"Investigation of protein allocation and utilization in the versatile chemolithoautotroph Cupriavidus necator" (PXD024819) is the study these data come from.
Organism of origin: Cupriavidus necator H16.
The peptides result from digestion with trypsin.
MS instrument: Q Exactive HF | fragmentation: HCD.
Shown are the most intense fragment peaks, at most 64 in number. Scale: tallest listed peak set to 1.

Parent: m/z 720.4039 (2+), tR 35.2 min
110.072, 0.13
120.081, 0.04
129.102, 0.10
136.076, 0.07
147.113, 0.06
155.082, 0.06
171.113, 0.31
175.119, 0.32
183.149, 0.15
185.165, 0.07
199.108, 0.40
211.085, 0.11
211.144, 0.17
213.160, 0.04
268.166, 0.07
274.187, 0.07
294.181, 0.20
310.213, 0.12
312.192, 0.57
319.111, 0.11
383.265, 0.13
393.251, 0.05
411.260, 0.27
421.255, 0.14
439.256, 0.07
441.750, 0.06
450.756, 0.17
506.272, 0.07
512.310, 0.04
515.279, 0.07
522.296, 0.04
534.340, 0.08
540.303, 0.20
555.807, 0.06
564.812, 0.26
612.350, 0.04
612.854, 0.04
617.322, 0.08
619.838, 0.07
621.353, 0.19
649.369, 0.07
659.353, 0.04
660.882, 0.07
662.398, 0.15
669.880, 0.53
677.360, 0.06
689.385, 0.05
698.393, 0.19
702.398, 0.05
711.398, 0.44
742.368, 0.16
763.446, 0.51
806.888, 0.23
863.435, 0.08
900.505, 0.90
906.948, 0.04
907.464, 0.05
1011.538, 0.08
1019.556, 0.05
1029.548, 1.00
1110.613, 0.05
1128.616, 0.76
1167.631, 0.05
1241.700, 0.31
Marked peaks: [(175.119, "y1 +R"), (274.187, "y2 +V"), (421.255, "y3 +F"), (534.340, "y4 +L"), (662.398, "y5 +Q"), (763.446, "y6 +T"), (900.505, "y7 +H"), (450.756, "y7 2+"), (1029.548, "y8 +E"), (515.279, "y8 2+"), (1128.616, "y9 +V"), (564.812, "y9 2+"), (1241.700, "y10 +I"), (621.353, "y10 2+"), (669.880, "y11 2+ +P"), (199.108, "b2 +TP"), (312.192, "b3 +I"), (411.260, "b4 +V"), (540.303, "b5 +E"), (677.360, "b6 +H"), (1019.556, "b9 +TQL"), (441.750, "y7-H2O 2+"), (1011.538, "y8-H2O"), (506.272, "y8-H2O 2+"), (1110.613, "y9-H2O"), (555.807, "y9-H2O 2+"), (612.350, "y10-H2O 2+"), (294.181, "b3-H2O"), (393.251, "b4-H2O"), (522.296, "b5-H2O"), (659.353, "b6-H2O"), (171.113, "a2"), (383.265, "a4"), (512.310, "a5"), (649.369, "a6"), (711.398, "precursor-H2O 2+"), (183.149, "int PI-CO"), (185.165, "int IV-CO"), (211.144, "int PI"), (213.160, "int IV"), (310.213, "int PIV"), (439.256, "int PIVE"), (110.072, "imm(H)"), (120.081, "imm(F)"), (612.854, "y10-H2O 2+ isotope")]
Candidate: TPIVEHTQLFVR
Confidence: firm
Modifications: none
Elemental formula: C66H106N18O18
Mass error: -0.0 ppm
Matched intensity: 85%
Bonds covered: 11 of 11
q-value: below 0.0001
From protein: Histidine--tRNA ligase (hisS, Q0K963)
Protein positions: 63-74
Residues whose order the peaks leave open: none